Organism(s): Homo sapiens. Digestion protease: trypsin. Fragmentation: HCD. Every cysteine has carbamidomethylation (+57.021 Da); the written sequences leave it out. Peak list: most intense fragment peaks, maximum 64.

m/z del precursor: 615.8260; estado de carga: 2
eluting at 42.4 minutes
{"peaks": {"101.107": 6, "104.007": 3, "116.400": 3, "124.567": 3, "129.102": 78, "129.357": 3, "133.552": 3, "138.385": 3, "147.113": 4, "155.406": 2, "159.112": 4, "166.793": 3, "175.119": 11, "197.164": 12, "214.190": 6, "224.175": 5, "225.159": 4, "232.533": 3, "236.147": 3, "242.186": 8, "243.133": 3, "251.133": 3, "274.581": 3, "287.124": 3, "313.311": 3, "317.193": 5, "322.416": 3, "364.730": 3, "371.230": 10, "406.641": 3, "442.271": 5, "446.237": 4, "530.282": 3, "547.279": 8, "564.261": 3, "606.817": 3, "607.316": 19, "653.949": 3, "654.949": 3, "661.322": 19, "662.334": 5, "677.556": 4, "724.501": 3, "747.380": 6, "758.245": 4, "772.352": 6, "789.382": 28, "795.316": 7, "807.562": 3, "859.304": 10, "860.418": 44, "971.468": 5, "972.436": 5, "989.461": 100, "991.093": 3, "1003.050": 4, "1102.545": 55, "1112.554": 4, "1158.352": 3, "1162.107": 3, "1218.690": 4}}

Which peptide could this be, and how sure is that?
KLEAQNTEAAR (99%)

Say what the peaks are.
a1+ (101.11), y1+ (175.12), a2+ (214.19), b2-H2O+ (224.18), b2-NH3+ (225.16), b2+ (242.19), internal LE (243.13), y3+ (317.19), b3+ (371.23), b4+ (442.27), y4+ (446.24), y5+ (547.28), precursor-H2O++ (606.82), precursor-NH3++ (607.32), y6+ (661.32), y7-NH3+ (772.35), y7+ (789.38), y8+ (860.42), y9-H2O+ (971.47), y9-NH3+ (972.44), y9+ (989.46), y10+ (1102.55)

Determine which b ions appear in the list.
b2, b3 and b4.

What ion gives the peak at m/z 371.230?
At m/z 371.230: b3+, corresponding to the first 3 residues (KLE), charge 1+.